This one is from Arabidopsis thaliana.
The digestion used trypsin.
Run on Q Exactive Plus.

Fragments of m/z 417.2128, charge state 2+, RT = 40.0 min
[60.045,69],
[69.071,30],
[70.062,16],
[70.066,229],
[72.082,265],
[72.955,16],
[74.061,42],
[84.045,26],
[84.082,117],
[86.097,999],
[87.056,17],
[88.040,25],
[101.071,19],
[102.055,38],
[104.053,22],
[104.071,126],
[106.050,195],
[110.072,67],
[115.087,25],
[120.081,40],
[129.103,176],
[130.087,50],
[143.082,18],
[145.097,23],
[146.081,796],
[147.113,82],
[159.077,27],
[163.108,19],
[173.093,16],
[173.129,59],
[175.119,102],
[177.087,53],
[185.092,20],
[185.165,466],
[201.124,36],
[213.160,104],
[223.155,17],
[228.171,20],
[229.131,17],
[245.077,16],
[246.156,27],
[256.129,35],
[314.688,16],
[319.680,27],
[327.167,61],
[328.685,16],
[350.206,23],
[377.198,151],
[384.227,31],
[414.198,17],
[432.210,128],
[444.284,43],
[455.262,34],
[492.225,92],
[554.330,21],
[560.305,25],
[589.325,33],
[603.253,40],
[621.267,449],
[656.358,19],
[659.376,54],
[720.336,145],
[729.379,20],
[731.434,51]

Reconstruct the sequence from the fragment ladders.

With a charge of 2+, the precursor at m/z 417.2128 amounts to 832.411 Da as a neutral molecule.

y ladder, starting at 19.018 for water plus a proton, read from the C-terminus:
y1 175.119: +156.101 = R
y2 246.156: +71.037 = A
y3 377.198: +131.042 = M
y4 492.225: +115.027 = D
y5 621.267: +129.042 = E
y6 720.336: +99.069 = V
Gap between the last y ion and the whole peptide (MH+): 113.08 = L/I

Peptide matched to the spectrum: IVEDMAR, computed mass 832.411 Da. The steps do not tell L from I, so the letters chosen there are not shown by the ladders.

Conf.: near certain
Interpreted peaks:
72.08 → imm V
84.05 → imm E-H2O
86.10 → imm L/I
88.04 → imm D
102.06 → imm E
104.05 → imm M
175.12 → y1
185.17 → a2
213.16 → b2
229.13 → y2-NH3
245.08 → int(ED)
246.16 → y2
377.20 → y3
492.23 → y4
603.25 → y5-H2O
621.27 → y5
720.34 → y6